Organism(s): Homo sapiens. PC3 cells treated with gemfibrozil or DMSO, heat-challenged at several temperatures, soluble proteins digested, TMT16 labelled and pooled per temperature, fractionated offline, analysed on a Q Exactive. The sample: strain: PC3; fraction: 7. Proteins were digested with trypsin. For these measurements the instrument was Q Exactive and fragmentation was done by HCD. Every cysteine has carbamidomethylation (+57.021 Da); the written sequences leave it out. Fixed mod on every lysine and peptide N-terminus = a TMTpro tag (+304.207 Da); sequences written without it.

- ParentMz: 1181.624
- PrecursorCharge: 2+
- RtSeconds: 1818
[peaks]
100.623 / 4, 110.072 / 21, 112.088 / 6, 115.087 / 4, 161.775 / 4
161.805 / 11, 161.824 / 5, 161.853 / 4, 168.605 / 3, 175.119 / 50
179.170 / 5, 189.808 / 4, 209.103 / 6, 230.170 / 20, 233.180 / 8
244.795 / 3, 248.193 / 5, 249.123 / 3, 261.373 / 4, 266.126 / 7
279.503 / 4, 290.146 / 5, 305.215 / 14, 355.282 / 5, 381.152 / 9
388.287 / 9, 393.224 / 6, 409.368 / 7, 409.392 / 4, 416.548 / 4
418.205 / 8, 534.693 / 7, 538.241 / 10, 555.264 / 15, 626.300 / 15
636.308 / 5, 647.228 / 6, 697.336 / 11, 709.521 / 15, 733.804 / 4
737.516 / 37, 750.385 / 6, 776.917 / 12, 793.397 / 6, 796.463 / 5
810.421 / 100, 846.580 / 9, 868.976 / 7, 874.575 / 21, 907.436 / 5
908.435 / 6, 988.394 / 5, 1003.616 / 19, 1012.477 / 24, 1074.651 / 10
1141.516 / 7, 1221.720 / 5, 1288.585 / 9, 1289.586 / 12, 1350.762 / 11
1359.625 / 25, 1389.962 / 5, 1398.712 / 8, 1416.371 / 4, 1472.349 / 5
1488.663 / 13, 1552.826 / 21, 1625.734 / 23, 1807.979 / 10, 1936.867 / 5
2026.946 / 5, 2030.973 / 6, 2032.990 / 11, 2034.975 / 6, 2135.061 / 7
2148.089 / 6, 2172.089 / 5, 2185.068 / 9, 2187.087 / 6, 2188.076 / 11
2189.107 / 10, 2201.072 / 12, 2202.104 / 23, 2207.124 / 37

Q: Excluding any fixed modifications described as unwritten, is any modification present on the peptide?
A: None.

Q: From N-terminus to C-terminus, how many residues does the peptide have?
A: The peptide is 15 residues long.

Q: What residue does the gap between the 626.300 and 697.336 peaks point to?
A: Peak-to-peak difference 71.036; matches alanine (A), residue mass 71.037.

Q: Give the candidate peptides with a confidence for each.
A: KHEAFESDLAAHQDR (secure, 99%)

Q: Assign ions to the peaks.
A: y1+ (175.119); y2+ (290.146); y3+ (418.205); y4+ (555.264); y5+ (626.300); y6+ (697.336); y7+ (810.421); y9+ (1012.477); y10+ (1141.516); y11+ (1288.585); y12+ (1359.625); y13+ (1488.663); y14+ (1625.734); b1+ (737.516); b2+ (874.575); b3+ (1003.616); b4+ (1074.651); b5+ (1221.720); b6+ (1350.762); b8+ (1552.826); b8++ (776.917); b10++ (868.976); b11+ (1807.979); y4-NH3+ (538.241); y7-NH3+ (793.397); y8-H2O+ (907.436); a1+ (709.521); a2+ (846.580); internal-AH (209.103); internal-HQ (266.126); internal-HQD (381.152); internal-LAAH (393.224); H immonium (110.072); R-NH3 immonium (112.088); tag ion (305.215); y11+ isotope (1289.586)

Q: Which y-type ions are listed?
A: y1, y2, y3, y4, y5, y6, y7, y9, y10, y11, y12, y13 and y14.

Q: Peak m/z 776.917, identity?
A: It is b8++ at m/z 776.917: the first 8 residues (KHEAFESD), charge 2+.

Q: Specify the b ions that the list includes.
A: b1, b2, b3, b4, b5, b6, b8, b10 and b11.